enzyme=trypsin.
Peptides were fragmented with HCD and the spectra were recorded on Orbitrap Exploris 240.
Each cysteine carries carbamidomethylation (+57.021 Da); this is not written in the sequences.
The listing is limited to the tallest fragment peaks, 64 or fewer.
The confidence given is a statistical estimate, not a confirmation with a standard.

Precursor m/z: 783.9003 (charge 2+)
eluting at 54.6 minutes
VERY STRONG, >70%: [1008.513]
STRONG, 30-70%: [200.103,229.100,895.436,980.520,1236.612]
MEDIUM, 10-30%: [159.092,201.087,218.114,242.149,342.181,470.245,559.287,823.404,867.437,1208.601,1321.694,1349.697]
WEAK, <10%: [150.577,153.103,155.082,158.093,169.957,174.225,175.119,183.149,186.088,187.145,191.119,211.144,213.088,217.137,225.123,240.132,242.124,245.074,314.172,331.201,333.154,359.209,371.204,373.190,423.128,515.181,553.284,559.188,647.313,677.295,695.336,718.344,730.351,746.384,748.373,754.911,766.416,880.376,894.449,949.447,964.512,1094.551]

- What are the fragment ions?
  y2+ +QA = 218.114, y3+ +L = 331.201, y5+ +PM = 559.287, b3+ +RVD = 371.204, b5+ +FE = 647.313, b6+ +T = 748.373, b7+ +F = 895.436, b8+ +L = 1008.513, b9++ +P = 553.284, b10+ +M = 1236.612, b11+ +L = 1349.697, y2-H2O+ = 200.103, y2-NH3+ = 201.087, y3-NH3+ = 314.172, b6-H2O+ = 730.351, a7+ = 867.437, a8+ = 980.520, a11+ = 1321.694, internal-MLQ = 373.190, internal-PMLQ = 470.245

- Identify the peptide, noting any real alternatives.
  RVDFETFLPMLQA [99%]

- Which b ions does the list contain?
  b3, b5, b6, b7, b8, b9, b10 and b11.

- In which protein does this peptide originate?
  Myosin light chain 6B (MYL6B, P14649), residues 121 to 133.